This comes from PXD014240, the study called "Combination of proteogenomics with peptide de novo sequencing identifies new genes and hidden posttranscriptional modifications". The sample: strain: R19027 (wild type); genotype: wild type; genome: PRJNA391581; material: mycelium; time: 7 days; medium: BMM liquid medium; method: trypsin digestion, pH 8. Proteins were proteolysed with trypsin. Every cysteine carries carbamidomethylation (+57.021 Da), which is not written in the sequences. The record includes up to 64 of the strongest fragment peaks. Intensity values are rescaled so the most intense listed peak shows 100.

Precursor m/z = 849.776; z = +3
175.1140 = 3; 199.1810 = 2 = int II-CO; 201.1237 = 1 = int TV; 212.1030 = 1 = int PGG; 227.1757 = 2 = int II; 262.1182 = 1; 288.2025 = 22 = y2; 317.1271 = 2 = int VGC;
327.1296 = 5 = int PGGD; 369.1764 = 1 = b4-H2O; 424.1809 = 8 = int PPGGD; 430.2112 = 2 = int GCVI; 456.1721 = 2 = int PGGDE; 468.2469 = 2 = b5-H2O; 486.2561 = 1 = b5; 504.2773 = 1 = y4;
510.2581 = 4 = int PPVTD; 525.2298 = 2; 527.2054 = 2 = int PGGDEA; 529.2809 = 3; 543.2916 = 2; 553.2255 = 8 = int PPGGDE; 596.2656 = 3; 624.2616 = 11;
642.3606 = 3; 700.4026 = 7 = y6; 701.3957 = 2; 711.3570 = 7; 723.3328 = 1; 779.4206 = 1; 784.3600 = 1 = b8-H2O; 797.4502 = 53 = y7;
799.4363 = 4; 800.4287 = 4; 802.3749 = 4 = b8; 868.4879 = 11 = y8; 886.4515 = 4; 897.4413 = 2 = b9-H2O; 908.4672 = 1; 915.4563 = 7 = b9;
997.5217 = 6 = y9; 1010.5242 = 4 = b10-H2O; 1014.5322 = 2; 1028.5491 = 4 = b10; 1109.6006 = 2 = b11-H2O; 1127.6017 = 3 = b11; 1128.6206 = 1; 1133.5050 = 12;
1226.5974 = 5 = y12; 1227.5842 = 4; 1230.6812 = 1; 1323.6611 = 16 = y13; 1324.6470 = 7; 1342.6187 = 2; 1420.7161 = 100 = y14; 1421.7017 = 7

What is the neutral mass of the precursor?
Taking the proton mass 1.00728 off the m/z and then multiplying by 3 gives 2546.306 Da.

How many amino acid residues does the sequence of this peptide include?
Residues: 25.

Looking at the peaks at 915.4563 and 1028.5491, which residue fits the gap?
The interval measures 113.0928 and matches leucine or isoleucine (L/I), residue mass 113.0841.

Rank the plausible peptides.
1) GLDTVGCVIIVPPGGDEAPPVTDLR (very strong, 99%)

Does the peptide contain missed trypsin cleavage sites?
No site was missed.

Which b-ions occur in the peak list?
b5, b8, b9, b10 and b11.

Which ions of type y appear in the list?
y2, y4, y6, y7, y8, y9, y12, y13 and y14.